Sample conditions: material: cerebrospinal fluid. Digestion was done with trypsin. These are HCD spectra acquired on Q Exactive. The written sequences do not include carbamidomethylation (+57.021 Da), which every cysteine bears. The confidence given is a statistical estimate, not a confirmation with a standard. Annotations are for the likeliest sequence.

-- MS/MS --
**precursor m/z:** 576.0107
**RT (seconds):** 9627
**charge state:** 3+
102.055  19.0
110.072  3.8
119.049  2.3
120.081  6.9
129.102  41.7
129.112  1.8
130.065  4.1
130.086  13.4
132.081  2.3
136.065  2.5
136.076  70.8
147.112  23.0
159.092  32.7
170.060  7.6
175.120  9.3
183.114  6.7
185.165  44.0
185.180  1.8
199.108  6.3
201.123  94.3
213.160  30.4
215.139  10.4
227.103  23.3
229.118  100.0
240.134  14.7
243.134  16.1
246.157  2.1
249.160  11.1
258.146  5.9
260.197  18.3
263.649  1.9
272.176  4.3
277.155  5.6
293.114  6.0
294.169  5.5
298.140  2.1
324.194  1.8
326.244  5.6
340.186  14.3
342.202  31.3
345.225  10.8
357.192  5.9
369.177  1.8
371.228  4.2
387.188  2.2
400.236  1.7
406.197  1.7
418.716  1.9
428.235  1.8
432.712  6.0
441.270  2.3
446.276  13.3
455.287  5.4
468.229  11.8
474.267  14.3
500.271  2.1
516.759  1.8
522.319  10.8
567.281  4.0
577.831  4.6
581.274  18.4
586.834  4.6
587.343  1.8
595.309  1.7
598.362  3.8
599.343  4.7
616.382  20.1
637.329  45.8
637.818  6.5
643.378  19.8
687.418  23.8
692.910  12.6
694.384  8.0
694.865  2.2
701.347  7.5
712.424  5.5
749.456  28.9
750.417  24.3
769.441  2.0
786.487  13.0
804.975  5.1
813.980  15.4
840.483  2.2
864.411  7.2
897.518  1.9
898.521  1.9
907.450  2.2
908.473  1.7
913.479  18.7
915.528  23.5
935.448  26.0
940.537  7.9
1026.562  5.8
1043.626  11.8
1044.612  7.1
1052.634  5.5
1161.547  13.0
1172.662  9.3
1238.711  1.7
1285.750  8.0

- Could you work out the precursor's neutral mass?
  From (m/z − 1.00728) × 3 we get 1725.010 Da.

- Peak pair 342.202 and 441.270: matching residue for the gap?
  A residue mass of 99.068, that of valine (V), matches the observed gap of 99.068.

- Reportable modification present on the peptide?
  Negative.

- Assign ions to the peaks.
  147.112 y1 +K; 260.197 y2 +I; 446.276 y3 +W; 616.382 y5 +GL; 687.418 y6 +A; 786.487 y7 +V; 915.528 y8 +E; 1043.626 y9 +K; 522.319 y9^2; 1172.662 y10 +E; 586.834 y10^2; 1285.750 y11 +L; 643.378 y11^2; 692.910 y12^2 +V; 749.456 y13^2 +L; 813.980 y14^2 +E; 229.118 b2 +VE; 342.202 b3 +L; 441.270 b4 +V; 940.537 b8; 129.102 y1-18; 130.086 y1-17; 897.518 y8-18; 577.831 y10-18^2; 804.975 y14-18^2; 324.194 b3-18; 201.123 a2; 185.165 int LV-28; 213.160 int LV; 215.139 int EL-28; 240.134 int EK-18; 243.134 int EL; 258.146 int EK; 326.244 int LVL; 357.192 int GLW; 369.177 int EKE-18; 371.228 int LEK; 387.188 int EKE; 455.287 int ELVL; 500.271 int LEKE; 102.055 imm. E; 159.092 imm. W; 898.521 y8-18 13C

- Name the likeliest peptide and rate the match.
  VELVLEKEVAGLWIK
Match confidence: high

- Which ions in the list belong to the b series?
  b2, b3, b4 and b8.